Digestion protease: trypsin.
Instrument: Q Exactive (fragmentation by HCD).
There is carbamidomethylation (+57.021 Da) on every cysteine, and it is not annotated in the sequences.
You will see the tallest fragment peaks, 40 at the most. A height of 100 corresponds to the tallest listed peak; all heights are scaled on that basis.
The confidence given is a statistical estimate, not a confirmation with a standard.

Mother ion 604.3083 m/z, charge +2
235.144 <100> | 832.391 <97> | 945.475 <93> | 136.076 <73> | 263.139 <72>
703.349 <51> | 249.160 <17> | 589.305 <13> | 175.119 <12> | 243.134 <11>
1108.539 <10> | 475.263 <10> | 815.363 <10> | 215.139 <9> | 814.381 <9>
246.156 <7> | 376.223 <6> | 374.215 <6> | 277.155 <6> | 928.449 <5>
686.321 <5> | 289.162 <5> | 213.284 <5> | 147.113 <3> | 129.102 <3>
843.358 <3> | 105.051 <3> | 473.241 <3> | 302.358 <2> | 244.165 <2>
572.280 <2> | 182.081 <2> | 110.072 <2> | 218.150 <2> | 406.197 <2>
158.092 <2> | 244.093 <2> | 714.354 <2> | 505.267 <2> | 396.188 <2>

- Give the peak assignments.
  175.119,y1
246.156,y2
374.215,y3
475.263,y4
589.305,y5
703.349,y6
832.391,y7
945.475,y8
473.241,y8++
1108.539,y9
263.139,b2
376.223,b3
505.267,b4
158.092,y1-NH3
572.280,y5-NH3
686.321,y6-NH3
814.381,y7-H2O
815.363,y7-NH3
928.449,y8-NH3
235.144,a2
215.139,IE-CO internal
243.134,IE internal
244.093,EN internal
249.160,YI-CO internal
277.155,YI internal
406.197,YIE internal
136.076,imm. Y

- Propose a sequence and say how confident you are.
  VYIENNTQAR
Reliability: near certain, 99%
Also possible: none in contention

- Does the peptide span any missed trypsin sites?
  Missed cleavages: none.